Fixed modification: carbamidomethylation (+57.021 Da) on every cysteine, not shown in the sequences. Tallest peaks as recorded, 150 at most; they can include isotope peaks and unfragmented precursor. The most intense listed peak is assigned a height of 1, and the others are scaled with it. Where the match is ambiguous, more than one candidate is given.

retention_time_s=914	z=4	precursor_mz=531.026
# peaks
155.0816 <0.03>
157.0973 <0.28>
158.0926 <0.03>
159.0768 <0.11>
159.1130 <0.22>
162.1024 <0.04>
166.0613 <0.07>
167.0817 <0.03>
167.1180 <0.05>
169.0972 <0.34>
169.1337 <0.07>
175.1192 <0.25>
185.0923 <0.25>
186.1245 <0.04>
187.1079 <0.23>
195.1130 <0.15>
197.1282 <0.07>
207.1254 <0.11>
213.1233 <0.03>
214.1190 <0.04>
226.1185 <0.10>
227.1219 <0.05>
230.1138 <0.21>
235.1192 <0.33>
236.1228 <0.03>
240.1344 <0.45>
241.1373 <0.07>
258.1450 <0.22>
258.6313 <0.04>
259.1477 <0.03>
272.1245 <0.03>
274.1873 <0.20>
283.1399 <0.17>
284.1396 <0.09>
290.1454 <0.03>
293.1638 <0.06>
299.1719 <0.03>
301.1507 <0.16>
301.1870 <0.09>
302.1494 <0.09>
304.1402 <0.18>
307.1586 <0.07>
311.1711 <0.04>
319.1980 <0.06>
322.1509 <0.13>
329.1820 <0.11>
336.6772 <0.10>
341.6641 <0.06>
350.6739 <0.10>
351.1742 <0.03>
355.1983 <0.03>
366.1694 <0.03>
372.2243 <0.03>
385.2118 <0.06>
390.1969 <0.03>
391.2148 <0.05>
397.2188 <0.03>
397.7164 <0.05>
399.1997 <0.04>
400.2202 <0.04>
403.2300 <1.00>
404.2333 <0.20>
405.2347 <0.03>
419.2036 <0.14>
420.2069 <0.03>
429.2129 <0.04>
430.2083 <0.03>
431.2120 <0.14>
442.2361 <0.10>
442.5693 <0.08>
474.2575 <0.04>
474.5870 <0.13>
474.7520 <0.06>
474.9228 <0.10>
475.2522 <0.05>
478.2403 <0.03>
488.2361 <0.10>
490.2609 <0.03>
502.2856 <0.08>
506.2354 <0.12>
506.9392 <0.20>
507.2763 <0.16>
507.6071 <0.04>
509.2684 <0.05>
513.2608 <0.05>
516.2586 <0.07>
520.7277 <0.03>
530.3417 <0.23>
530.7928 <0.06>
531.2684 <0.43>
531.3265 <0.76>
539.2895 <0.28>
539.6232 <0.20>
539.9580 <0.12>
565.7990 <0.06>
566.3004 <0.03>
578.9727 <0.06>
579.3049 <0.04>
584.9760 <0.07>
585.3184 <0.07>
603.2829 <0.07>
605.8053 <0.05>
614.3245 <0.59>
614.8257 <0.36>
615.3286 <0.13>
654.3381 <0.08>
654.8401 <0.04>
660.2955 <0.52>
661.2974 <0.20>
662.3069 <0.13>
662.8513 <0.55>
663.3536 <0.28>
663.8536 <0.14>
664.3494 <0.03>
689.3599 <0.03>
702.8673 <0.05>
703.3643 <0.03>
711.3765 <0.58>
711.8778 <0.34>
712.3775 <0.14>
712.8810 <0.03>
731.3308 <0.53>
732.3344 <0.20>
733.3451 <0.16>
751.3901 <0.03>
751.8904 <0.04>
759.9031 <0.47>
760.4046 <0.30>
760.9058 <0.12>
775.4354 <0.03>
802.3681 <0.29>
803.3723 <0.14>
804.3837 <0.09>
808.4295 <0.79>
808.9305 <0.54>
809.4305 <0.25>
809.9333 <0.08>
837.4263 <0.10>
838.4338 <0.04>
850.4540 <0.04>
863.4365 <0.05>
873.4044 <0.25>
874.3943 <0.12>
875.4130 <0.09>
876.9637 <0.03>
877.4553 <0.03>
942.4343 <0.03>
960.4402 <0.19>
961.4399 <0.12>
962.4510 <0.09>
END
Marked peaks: y1 175.1192, y7 837.4263, y9(2+) 565.7990, y10(2+) 614.3245, y11(2+) 662.8513, y11(3+) 442.2361, y12(2+) 711.3765, y12(3+) 474.5870, y13(2+) 759.9031, y13(3+) 506.9392, y14(2+) 808.4295, y14(3+) 539.2895, y15(2+) 876.9637, y15(3+) 584.9760, y18(4+) 509.2684, b2 185.0923, b3 272.1245, b5 506.2354, b6 603.2829, b6(2+) 302.1494, b7(2+) 350.6739, b8(2+) 399.1997, y1-NH3 158.0926, y10-NH3(2+) 605.8053, y11-NH3(2+) 654.3381, y12-NH3(2+) 702.8673, y13-NH3(2+) 751.3901, b2-H2O 167.0817, b8-H2O(2+) 390.1969, a2 157.0973, a5 478.2403, internal SPH-H2O 304.1402, internal SPH 322.1509, internal PSPH 419.2036, internal PSPHP 516.2586, b7(2+)+i 351.1742, internal PSPH+i 420.2069, y11(3+)+i 442.5693, y12(3+)+i 474.9228, y13(3+)+i 507.2763, y13(3+)+2i 507.6071, y14(3+)+i 539.6232, y14(3+)+2i 539.9580, y9(2+)+i 566.3004, y10(2+)+i 614.8257, y10(2+)+2i 615.3286, y11-NH3(2+)+i 654.8401, y11(2+)+i 663.3536, y11(2+)+2i 663.8536, y11(2+)+3i 664.3494, y12-NH3(2+)+i 703.3643, y12(2+)+i 711.8778, y12(2+)+2i 712.3775, y12(2+)+3i 712.8810, y13-NH3(2+)+i 751.8904, y13(2+)+i 760.4046, y13(2+)+2i 760.9058, y14(2+)+i 808.9305, y14(2+)+2i 809.4305, y14(2+)+3i 809.9333, y7+i 838.4338
Putative peptide: SPSPHPPPPPHRPVAMTYR (confidence 0.99)
Modifications: none
Chemical formula: C96H145N29O24S
Intensity explained: 46%
Backbone bonds with an ion: 12 of 18
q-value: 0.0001
From protein: Lipoprotein (MXAN_6421, Q1CYH8)
Location: 25-43
Organism: Myxococcus xanthus
Neutral mass: 2120.075 Da

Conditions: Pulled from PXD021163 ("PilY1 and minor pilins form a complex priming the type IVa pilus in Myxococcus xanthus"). The biological material was derived from Myxococcus xanthus DK 1622. Experimental condition: strain: DK1622 derivative. Proteins were proteolysed with trypsin. Acquired on Q Exactive.